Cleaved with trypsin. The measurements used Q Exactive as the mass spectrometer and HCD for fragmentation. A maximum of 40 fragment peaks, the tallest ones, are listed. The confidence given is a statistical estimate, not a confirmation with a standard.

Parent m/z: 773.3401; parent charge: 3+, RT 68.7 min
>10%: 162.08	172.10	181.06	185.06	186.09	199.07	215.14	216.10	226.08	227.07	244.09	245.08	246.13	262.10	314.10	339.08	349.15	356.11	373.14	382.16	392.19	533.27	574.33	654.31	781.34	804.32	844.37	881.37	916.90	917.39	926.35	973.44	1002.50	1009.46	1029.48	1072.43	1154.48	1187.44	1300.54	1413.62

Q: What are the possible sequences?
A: NEELAANYLLDHMHEFEDQ
Chance of being right: 99%
Also possible: none found

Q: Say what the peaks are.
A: 186.09 = internal-AN, 216.10 = a2, 226.08 = b2-H2O, 227.07 = b2-NH3, 244.09 = b2, 245.08 = y2-NH3, 262.10 = y2, 349.15 = internal-ANY, 356.11 = b3-NH3, 373.14 = b3, 804.32 = y6, 881.37 = y14++, 916.90 = y15++, 973.44 = y16++, 1072.43 = y8, 1187.44 = y9, 1300.54 = y10, 1413.62 = y11

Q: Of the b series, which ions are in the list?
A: b2 and b3.